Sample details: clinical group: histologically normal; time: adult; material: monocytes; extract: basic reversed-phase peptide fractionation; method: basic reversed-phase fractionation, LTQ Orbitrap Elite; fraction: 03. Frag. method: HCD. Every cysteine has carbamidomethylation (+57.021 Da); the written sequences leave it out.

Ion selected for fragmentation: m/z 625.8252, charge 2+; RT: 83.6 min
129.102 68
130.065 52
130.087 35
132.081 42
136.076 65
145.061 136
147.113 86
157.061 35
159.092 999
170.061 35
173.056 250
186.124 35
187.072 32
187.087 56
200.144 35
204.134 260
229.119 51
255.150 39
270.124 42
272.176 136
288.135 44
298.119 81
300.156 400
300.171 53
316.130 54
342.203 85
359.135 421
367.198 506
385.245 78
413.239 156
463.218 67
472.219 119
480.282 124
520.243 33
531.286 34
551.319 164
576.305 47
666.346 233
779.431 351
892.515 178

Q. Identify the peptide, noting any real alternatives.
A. (+43.01)-EWLLDALYGK [near certain]

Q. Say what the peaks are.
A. 129.102 = y1-H2O, 130.087 = y1-NH3, 136.076 = imm Y, 145.061 = a1, 147.113 = y1, 159.092 = imm W, 173.056 = b1, 186.124 = y2-H2O, 187.072 = internal DA, 204.134 = y2, 229.119 = internal LD, 272.176 = internal WL-CO, 300.156 = internal LDA, 300.171 = internal WL, 342.203 = internal LLD, 359.135 = b2, 367.198 = y3, 413.239 = internal LLDA, 463.218 = internal DALY, 472.219 = b3, 480.282 = y4, 531.286 = y9-NH3^2, 551.319 = y5, 666.346 = y6, 779.431 = y7, 892.515 = y8

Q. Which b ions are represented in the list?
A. b1, b2 and b3.

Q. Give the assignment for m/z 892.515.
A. m/z 892.515 is labelled y8, which refers to the last 8 residues (LLDALYGK), charge 1+.

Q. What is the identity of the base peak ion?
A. The ion imm W accounts for m/z 159.092: the immonium ion of tryptophan.